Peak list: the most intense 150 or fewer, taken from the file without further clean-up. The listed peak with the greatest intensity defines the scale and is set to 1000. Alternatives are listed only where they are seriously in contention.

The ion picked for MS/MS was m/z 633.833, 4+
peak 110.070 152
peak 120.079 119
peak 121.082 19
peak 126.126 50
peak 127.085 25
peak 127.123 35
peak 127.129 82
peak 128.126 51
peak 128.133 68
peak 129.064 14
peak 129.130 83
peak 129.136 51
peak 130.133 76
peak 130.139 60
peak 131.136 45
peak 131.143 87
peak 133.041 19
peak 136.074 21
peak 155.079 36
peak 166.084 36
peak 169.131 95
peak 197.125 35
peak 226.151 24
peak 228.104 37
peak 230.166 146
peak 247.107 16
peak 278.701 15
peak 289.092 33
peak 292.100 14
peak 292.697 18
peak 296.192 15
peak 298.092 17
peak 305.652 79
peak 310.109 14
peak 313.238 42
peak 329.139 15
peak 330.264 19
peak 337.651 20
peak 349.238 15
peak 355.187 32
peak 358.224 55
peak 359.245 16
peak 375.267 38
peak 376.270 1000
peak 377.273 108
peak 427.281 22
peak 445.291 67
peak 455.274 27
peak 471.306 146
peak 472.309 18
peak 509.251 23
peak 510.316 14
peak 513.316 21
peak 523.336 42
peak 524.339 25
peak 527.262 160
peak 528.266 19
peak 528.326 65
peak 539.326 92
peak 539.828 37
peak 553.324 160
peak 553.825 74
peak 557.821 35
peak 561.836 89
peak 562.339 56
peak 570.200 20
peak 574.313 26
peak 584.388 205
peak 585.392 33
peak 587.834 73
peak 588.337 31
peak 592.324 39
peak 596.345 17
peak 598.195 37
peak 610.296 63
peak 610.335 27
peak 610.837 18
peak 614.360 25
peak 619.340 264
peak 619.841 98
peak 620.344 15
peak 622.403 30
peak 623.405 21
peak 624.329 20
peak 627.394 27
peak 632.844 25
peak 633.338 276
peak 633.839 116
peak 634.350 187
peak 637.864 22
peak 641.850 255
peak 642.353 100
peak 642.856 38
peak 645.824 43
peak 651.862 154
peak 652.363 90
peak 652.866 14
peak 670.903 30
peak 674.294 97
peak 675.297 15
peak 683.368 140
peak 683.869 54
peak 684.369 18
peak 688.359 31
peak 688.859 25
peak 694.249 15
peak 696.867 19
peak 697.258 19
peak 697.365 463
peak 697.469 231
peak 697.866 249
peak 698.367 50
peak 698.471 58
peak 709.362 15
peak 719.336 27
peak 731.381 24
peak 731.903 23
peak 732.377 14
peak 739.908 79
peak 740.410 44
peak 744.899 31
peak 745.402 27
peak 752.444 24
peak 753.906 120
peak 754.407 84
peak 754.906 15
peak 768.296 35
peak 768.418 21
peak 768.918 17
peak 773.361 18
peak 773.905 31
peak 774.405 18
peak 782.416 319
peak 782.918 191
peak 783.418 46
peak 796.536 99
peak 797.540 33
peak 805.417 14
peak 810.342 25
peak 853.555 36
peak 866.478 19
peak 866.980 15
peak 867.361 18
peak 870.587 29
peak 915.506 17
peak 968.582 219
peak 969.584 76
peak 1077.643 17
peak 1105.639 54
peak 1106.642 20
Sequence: [TMT6plex]-QLILVGDHC[Carbamidomethyl]QLGPVVM[Oxidation]C[Trioxidation]K[TMT6plex] (confidence 90%)
Mods: a TMT 6/10/11-plex tag on the N-terminus, carbamidomethylation on C9, oxidation on M16, trioxidation on C17 and a TMT 6/10/11-plex tag on K18
Molecular formula: C103[13C]8H188N26[15N]2O32S3
Calculated monoisotopic mass: 2531.3316 Da
Explained intensity: 61%
Organism: Mus musculus
Observed mass: 2531.303 Da
Fragment ions: 376.270 -> y1; 527.262 -> y2; 674.294 -> y3; 337.651 -> y3²⁺; 773.361 -> y4; 358.224 -> b1; 471.306 -> b2; 584.388 -> b3; 697.469 -> b4; 796.536 -> b5; 853.555 -> b6; 968.582 -> b7; 1105.639 -> b8; 553.324 -> b8²⁺; 697.365 -> b10²⁺; 753.906 -> b11²⁺; 782.416 -> b12²⁺; 359.245 -> y1-NH3; 509.251 -> y2-H2O; 610.296 -> y3-CH4SO; 305.652 -> y3-CH4SO²⁺; 329.139 -> y3-NH3²⁺; 709.362 -> y4-CH4SO; 624.329 -> b9-H2O²⁺; 688.359 -> b10-H2O²⁺; 744.899 -> b11-H2O²⁺; 773.905 -> b12-NH3²⁺; 1077.643 -> a8; 127.085 -> int GP-CO; 155.079 -> int GP; 169.131 -> int PV-CO; 197.125 -> int PV; 247.107 -> int VM[Oxidation]; 289.092 -> int C[Carbamidomethyl]Q; 296.192 -> int PVV; 298.092 -> int HC[Carbamidomethyl]; 310.109 -> int GDH; 110.070 -> immonium H; 133.041 -> immonium C(cam); 230.166 -> cleaved tag; 126.126 -> reporter; 127.123 -> reporter; 127.129 -> reporter; 128.126 -> reporter; 128.133 -> reporter; 129.130 -> reporter; 129.136 -> reporter; 130.133 -> reporter; 130.139 -> reporter; 131.136 -> reporter; 131.143 -> reporter; 377.273 -> y1+i; 472.309 -> b2+i; 528.266 -> y2+i; 553.825 -> b8²⁺+i; 585.392 -> b3+i; 675.297 -> y3+i; 688.859 -> b10-H2O²⁺+i; 697.866 -> b10²⁺+i; 698.367 -> b10²⁺+2i; 698.471 -> b4+i; 745.402 -> b11-H2O²⁺+i; 754.407 -> b11²⁺+i; 754.906 -> b11²⁺+2i; 774.405 -> b12-NH3²⁺+i; 782.918 -> b12²⁺+i; 783.418 -> b12²⁺+2i; 797.540 -> b5+i; 969.584 -> b7+i; 1106.642 -> b8+i

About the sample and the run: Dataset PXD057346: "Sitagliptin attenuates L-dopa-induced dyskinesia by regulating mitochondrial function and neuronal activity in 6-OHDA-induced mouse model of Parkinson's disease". Sample source (organism): Mus musculus. Experimental condition: run type: fraction series; material: striatum; mixed conditions: vehicle + L-dopa and sitagliptin + L-dopa; fraction: fraction 09. Peptides were produced with trypsin as the protease. Mass spectrometer Orbitrap Exploris 240, fragmentation HCD.